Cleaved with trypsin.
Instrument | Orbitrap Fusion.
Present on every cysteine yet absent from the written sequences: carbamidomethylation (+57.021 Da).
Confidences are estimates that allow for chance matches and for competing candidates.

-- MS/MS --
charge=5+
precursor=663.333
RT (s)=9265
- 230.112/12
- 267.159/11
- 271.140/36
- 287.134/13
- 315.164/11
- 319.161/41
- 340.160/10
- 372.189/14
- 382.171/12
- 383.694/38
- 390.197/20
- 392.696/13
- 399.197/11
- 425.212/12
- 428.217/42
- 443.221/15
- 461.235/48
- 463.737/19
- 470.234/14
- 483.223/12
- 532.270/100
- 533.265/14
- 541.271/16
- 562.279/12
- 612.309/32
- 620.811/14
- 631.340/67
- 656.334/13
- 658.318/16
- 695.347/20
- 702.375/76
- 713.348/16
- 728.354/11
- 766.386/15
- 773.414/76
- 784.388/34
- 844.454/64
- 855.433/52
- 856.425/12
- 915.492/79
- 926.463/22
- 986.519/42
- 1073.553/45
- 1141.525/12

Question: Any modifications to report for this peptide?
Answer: Negative.

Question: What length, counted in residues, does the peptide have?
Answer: Length: 40 residues.

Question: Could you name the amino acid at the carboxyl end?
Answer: Lysine, written K.

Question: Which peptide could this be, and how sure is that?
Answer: AGAAQAAATAAASQVAEAATGAAASAQSAAAAAVAAAGDK
Posterior probability: 99%

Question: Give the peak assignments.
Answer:
* 319.161 = y3+ +GDK
* 390.197 = y4+ +A
* 461.235 = y5+ +A
* 532.270 = y6+ +A
* 631.340 = y7+ +V
* 702.375 = y8+ +A
* 773.414 = y9+ +A
* 844.454 = y10+ +A
* 915.492 = y11+ +A
* 986.519 = y12+ +A
* 1073.553 = y13+ +S
* 271.140 = b4+
* 399.197 = b5+ +Q
* 470.234 = b6+ +A
* 541.271 = b7+ +A
* 612.309 = b8+ +A
* 713.348 = b9+ +T
* 784.388 = b10+ +A
* 855.433 = b11+ +A
* 926.463 = b12+ +A
* 372.189 = y4-H2O+
* 443.221 = y5-H2O+
* 382.171 = b5-NH3+
* 695.347 = b9-H2O+
* 766.386 = b10-H2O+
* 230.112 = int. AAS
* 287.134 = int. ASQ
* 315.164 = int. SQV

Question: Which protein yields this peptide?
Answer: ADP-ribosylglycohydrolase (CHLRE_11g477950v5, A0A2K3D8I0), residues 370 to 409.

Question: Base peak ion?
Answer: The signal at m/z 532.270 corresponds to y6+, namely the last 6 residues (AAAGDK), charge 1+.